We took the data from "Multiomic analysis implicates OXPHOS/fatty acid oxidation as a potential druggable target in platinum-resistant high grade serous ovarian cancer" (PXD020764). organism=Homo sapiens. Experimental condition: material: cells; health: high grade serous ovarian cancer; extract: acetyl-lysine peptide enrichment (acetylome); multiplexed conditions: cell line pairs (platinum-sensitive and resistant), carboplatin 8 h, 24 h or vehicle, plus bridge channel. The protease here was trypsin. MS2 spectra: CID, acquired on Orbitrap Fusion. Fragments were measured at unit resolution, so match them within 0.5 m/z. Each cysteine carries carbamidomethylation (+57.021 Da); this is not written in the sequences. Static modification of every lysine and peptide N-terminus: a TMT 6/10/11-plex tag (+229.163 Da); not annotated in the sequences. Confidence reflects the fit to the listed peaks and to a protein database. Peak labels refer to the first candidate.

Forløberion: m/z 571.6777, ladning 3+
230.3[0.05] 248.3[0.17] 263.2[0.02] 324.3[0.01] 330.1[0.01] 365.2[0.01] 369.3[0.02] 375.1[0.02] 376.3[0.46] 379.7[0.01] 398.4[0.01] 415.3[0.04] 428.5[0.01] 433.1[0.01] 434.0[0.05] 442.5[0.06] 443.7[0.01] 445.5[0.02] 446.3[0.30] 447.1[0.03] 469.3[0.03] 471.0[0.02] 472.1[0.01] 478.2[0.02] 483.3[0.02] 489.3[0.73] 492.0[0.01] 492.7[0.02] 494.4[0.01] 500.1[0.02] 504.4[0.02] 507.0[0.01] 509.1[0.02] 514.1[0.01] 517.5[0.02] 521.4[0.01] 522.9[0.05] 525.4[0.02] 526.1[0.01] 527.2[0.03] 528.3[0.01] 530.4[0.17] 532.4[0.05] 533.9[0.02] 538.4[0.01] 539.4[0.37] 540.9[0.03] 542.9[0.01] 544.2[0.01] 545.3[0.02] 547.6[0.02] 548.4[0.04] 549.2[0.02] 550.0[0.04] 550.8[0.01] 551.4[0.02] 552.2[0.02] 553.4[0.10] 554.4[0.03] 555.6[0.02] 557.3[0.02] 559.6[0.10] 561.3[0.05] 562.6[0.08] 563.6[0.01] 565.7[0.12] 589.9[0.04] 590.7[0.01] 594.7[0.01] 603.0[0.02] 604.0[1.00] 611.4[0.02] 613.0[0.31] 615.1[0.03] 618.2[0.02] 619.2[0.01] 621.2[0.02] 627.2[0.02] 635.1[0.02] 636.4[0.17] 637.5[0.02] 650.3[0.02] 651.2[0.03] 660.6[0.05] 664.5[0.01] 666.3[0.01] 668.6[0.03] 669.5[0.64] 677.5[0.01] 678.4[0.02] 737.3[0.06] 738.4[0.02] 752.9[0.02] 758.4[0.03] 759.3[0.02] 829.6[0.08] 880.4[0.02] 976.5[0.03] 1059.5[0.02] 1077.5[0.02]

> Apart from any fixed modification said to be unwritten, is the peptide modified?
No modifications to list.

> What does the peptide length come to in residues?
Number of residues: 12.

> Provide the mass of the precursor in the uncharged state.
Multiplying (m/z − 1.00728) by 3 gives a neutral mass of 1712.011 Da.

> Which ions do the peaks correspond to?
  376.3 y1 +K
  489.3 y2 +L
  636.4 y3 +F
  737.3 y4 +T
  478.2 y6++ +AF
  758.4 b6
  829.6 b7 +A
  415.3 b7++
  976.5 b8 +F
  539.4 b9++ +T
  613.0 b10++ +F
  669.5 b11++ +L
  553.4 b4-NH3
  1059.5 b9-H2O
  530.4 b9-H2O++
  604.0 b10-H2O++
  565.7 p-H2O+++
  554.4 b4-NH3 13C
  637.5 y3 13C
  738.4 y4 13C

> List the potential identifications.
IIGGGMAFTFLK (very high, 99%)

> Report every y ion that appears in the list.
y1, y2, y3, y4 and y6.

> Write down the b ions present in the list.
b6, b7, b8, b9, b10 and b11.

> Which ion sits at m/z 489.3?
mz=489.3; ion=y2; description=the last 2 residues (LK), charge 1+

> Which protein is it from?
Phosphoglycerate kinase 1 (PGK1, P00558), residues 235 to 246.